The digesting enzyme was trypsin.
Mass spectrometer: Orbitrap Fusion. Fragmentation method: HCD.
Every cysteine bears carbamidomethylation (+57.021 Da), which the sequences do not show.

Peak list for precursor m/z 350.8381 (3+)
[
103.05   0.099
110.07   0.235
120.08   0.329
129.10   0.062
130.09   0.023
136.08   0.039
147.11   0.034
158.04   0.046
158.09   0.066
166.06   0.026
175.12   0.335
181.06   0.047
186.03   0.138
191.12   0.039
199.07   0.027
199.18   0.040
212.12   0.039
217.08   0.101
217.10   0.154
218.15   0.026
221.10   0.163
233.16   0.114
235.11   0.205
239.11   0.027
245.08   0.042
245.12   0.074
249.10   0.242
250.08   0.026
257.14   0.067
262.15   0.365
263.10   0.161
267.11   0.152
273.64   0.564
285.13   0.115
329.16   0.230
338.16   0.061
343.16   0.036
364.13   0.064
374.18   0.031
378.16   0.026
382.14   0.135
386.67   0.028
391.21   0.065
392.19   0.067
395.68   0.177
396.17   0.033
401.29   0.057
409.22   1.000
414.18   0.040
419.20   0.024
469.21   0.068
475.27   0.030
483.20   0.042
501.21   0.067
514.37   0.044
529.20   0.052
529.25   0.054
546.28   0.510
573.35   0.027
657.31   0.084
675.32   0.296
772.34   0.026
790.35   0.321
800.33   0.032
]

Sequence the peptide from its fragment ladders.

Since the precursor at m/z 350.8381 has charge 3+, its neutral mass is 1049.492 Da.

y fragments, read from the C-terminus, starting with one water and one proton (19.018):
y1 175.12: +156.10 = R
y2 262.15: +87.03 = S
y3 409.22: +147.07 = F
y4 546.28: +137.06 = H
y5 675.32: +129.04 = E
y6 790.35: +115.03 = D
Going from the last y ion to the whole peptide (MH+): 260.15 = possibly F + L/I

Result: [gap 260.15]DEHFSR, incomplete where a mass is shown.

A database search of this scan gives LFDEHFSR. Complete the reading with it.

260.15 Da is LF, whose residues add up to 260.152.
The peptide's calculated mass is 1049.493 Da.

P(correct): 99%
Marked peaks: 409.22 y3, 273.64 y4^2, 546.28 y4, 262.15 y2, 175.12 y1, 120.08 F immonium, 790.35 y6, 675.32 y5, 249.10 internal EH-H2O, 110.07 H immonium, 329.16 y5-H2O^2, 235.11 internal FS, 395.68 y6^2, 263.10 internal FD, 217.10 internal FS-H2O, 267.11 internal EH, 382.14 internal DEH, 285.13 internal HF, 233.16 a2, 217.08 internal DE-CO, 657.31 y5-H2O, 245.12 y2-NH3, 469.21 y7^2, 392.19 y3-NH3, 501.21 internal EHFS, 257.14 internal HF-CO, 158.09 y1-NH3, 391.21 y3-H2O, 364.13 internal DEH-H2O, 338.16 y5^2, 529.25 y4-NH3, 529.20 internal FDEH, 245.08 internal DE, 414.18 internal EHF, 396.17 internal EHF-H2O, 386.67 y6-H2O^2, 239.11 internal EH-CO, 772.34 y6-H2O